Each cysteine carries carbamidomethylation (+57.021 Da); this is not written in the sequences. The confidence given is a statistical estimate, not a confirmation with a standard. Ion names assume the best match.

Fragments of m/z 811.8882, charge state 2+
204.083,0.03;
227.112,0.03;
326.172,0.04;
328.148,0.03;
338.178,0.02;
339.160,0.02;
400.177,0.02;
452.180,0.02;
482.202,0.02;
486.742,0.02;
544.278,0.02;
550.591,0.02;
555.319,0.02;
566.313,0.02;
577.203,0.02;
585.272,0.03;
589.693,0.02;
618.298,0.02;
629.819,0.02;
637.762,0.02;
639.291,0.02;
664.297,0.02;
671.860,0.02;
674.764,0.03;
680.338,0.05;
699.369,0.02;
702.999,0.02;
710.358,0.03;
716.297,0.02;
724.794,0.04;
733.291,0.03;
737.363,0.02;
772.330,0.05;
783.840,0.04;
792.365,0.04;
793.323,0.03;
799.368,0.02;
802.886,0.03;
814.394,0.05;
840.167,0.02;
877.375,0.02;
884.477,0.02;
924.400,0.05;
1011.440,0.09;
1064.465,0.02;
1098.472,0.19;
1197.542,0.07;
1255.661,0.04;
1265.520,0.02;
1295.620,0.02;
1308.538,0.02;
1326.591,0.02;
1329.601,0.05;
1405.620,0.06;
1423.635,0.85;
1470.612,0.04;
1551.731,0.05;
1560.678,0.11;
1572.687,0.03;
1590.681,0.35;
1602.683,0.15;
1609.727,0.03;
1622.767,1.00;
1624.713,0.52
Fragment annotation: {"internal PEV": 326.17, "y5": 680.34, "b7": 699.37, "parent-H2O(2+)": 802.89, "b8": 814.39, "y7": 924.40, "y8": 1011.44, "y9": 1098.47, "y10": 1197.54, "y11": 1326.59, "y12-H2O": 1405.62, "y12": 1423.64, "y13": 1551.73, "parent": 1622.77}
Likeliest peptide: AKPEVSSDEDVQYR [99%]
Chemical formula: C68H107N19O27 | Monoisotopic mass: 1621.7584 Da | Matched intensity: 52% | Bonds covered: 9 of 13 | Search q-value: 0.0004 | Protein: Trifunctional enzyme subunit alpha, mitochondrial (Hadha, Q8BMS1) | Location: 663-676 | Observed mass: 1621.762 Da | Cleavage: one end was not made by the enzyme

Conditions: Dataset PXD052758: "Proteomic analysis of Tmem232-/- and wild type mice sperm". The biological source of the sample is Mus musculus. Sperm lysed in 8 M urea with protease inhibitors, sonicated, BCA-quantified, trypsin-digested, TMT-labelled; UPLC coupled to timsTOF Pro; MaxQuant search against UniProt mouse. Conditions of this sample: material: sperm from caudal epididymis; time: 8 weeks old; multiplexed genotypes: Tmem232 knockout and wild type. The proteins had been digested by trypsin. Which instrument? timsTOF Pro. Fragment peaks have been charge-reduced to 1+ wherever their charge could be determined.